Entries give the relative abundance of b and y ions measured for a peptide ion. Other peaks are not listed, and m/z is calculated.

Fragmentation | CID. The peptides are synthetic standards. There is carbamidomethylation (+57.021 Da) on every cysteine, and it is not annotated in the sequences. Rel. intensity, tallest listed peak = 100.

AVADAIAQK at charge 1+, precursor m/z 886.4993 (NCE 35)
- 275.171 6% (y2)
- 346.208 74% (y3)
- 357.177 17% (b4)
- 428.214 45% (b5)
- 459.293 32% (y4)
- 530.330 100% (y5)
- 541.298 62% (b6)
- 612.335 47% (b7)
- 645.357 38% (y6)
- 716.394 47% (y7)
- 740.394 31% (b8)

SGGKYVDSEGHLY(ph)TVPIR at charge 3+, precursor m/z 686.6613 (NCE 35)
- 330.177 5% (b4)
- 354.172 1% (b7++)
- 385.256 33% (y3)
- 471.246 14% (y7++)
- 484.324 8% (y4)
- 490.720 1% (b10++)
- 493.241 18% (b5)
- 539.776 20% (y8++)
- 559.249 31% (b11++)
- 568.287 34% (y9++)
- 585.372 20% (y5)
- 592.309 14% (b6)
- 615.791 11% (b12++)
- 632.808 7% (y10++)
- 676.324 41% (y11++)
- 707.336 25% (b7)
- 733.837 26% (y12++)
- 737.306 12% (b13++)
- 783.372 57% (y13++)
- 787.830 5% (b14++)
- 794.368 3% (b8)
- 828.402 43% (y6)
- 837.364 12% (b15++)
- 864.903 100% (y14++)
- 885.890 4% (b16++)
- 923.411 12% (b9)
- 928.951 8% (y15++)
- 941.486 39% (y7)
- 942.432 12% (b17++)
- 957.461 3% (y16++)
- 980.432 10% (b10)
- 985.972 1% (y17++)
- 1078.545 2% (y8)
- 1117.491 6% (b11)
- 1135.566 5% (y9)

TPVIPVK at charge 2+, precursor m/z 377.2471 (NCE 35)
- 147.113 4% (y1)
- 199.108 11% (b2)
- 278.197 1% (y5++)
- 298.176 6% (b3)
- 326.723 100% (y6++)
- 343.234 15% (y3)
- 411.260 5% (b4)
- 456.318 13% (y4)
- 508.313 2% (b5)
- 555.386 40% (y5)
- 607.381 8% (b6)
- 652.439 8% (y6)

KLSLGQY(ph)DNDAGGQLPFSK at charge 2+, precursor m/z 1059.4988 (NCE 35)
- 381.213 5% (y3)
- 442.302 7% (b4)
- 478.266 93% (y4)
- 499.324 5% (b5)
- 510.261 3% (y10++)
- 591.350 32% (y5)
- 607.758 2% (b10++)
- 624.796 2% (y12++)
- 627.382 6% (b6)
- 643.277 2% (b11++)
- 671.787 3% (b12++)
- 700.298 5% (b13++)
- 719.409 6% (y6)
- 764.327 7% (b14++)
- 776.430 14% (y7)
- 810.341 5% (y14++)
- 820.869 5% (b15++)
- 833.452 46% (y8)
- 838.851 6% (y15++)
- 869.396 3% (b16++)
- 870.412 16% (b7)
- 895.393 18% (y16++)
- 904.489 86% (y9)
- 938.909 18% (y17++)
- 942.930 6% (b17++)
- 985.439 50% (b8)
- 986.446 31% (b18++)
- 995.451 39% (y18++)
- 1019.516 71% (y10)
- 1099.482 10% (b9)
- 1133.559 55% (y11)
- 1214.509 56% (b10)
- 1248.585 17% (y12)
- 1285.546 26% (b11)
- 1342.568 10% (b12)
- 1399.589 14% (b13)
- 1491.615 17% (y13)
- 1527.648 34% (b14)
- 1619.674 3% (y14)
- 1640.732 100% (b15)
- 1676.695 26% (y15)
- 1737.784 2% (b16)
- 1789.779 8% (y16)
- 1876.811 7% (y17)
- 1884.853 8% (b17)
- 1989.895 1% (y18)

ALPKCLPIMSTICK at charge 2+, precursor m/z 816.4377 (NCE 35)
- 307.143 2% (y2)
- 512.788 2% (b9++)
- 521.275 2% (y4)
- 570.307 3% (b5)
- 608.307 4% (y5)
- 675.851 2% (y11++)
- 683.391 7% (b6)
- 724.377 100% (y12++)
- 739.348 4% (y6)
- 780.444 3% (b7)
- 780.919 4% (y13++)
- 949.485 22% (y8)
- 1024.568 1% (b9)
- 1062.569 8% (y9)
- 1222.599 15% (y10)
- 1325.732 2% (b12)
- 1350.694 1% (y11)
- 1447.747 2% (y12)
- 1485.763 2% (b13)

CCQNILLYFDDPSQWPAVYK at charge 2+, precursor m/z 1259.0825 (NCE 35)
- 409.245 2% (y3)
- 449.127 4% (b3)
- 563.170 4% (b4)
- 577.334 32% (y5)
- 676.254 12% (b5)
- 763.414 18% (y6)
- 789.338 12% (b6)
- 891.472 3% (y7)
- 902.422 22% (b7)
- 978.504 3% (y8)
- 1065.486 39% (b8)
- 1075.557 64% (y9)
- 1099.052 2% (y18++)
- 1179.067 1% (y19++)
- 1190.584 28% (y10)
- 1212.554 19% (b9)
- 1305.611 38% (y11)
- 1327.581 8% (b10)
- 1442.608 20% (b11)
- 1452.679 100% (y12)
- 1615.743 94% (y13)
- 1626.693 3% (b13)
- 1728.827 38% (y14)
- 1754.751 12% (b14)
- 1841.911 32% (y15)
- 1940.831 27% (b15)
- 1954.995 4% (y16)

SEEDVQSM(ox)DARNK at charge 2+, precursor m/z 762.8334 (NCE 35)
- 261.156 10% (y2)
- 346.124 10% (b3)
- 461.151 40% (b4)
- 488.294 100% (y4)
- 532.761 80% (y9++)
- 560.220 40% (b5)
- 590.275 60% (y10++)
- 603.321 30% (y5)
- 654.796 90% (y11++)
- 688.278 10% (b6)
- 719.317 10% (y12++)
- 750.356 20% (y6)
- 837.388 60% (y7)
- 965.447 60% (y8)
- 1037.373 10% (b9)
- 1064.515 30% (y9)
- 1264.511 10% (b11)
- 1378.554 30% (b12)